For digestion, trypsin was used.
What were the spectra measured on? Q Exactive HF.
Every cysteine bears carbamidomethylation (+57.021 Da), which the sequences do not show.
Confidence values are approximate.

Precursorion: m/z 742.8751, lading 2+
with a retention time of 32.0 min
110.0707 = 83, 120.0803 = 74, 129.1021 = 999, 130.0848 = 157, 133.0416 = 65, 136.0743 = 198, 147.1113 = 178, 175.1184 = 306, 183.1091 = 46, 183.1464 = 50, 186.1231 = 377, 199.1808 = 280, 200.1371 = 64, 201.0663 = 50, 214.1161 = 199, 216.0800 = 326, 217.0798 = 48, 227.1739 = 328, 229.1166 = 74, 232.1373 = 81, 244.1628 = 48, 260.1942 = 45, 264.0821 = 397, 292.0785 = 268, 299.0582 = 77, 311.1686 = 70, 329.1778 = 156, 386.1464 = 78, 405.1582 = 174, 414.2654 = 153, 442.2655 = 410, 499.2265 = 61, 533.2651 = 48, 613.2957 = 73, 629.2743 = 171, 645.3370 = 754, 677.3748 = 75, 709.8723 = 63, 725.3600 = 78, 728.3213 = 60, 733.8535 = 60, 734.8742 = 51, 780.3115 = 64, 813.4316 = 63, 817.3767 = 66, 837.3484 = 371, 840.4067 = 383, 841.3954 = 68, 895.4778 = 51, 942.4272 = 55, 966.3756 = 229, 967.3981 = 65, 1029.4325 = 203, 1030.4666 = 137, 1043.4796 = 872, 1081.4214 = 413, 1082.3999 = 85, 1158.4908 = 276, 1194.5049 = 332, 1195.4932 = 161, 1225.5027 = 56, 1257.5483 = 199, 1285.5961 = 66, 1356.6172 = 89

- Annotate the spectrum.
  147.11 [y(1) +K], 260.19 [y(2) +L], 645.34 [y(5) +PCQ], 817.38 [y(7) +GD], 1043.48 [y(9) +PE], 1285.60 [y(11) +EL], 1356.62 [y(12) +A], 200.14 [b(2) +KA], 329.18 [b(3) +E], 442.27 [b(4) +L], 840.41 [b(8)], 129.10 [y(1)-H2O], 130.08 [y(1)-NH3], 183.11 [b(2)-NH3], 311.17 [b(3)-H2O], 414.27 [a(4)], 733.85 [precursor-H2O²⁺], 386.15 [PCQ internal], 499.23 [PCQL internal], 133.04 [immonium C(cam)]

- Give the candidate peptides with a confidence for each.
  KAELPEGDPCQLK (prob. 0.99)

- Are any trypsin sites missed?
  Yes, 1: after K1.

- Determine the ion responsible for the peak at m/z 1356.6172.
  The ion y(12) accounts for m/z 1356.6172: the last 12 residues (AELPEGDPCQLK), charge 1+.

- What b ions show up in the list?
  b2, b3, b4 and b8.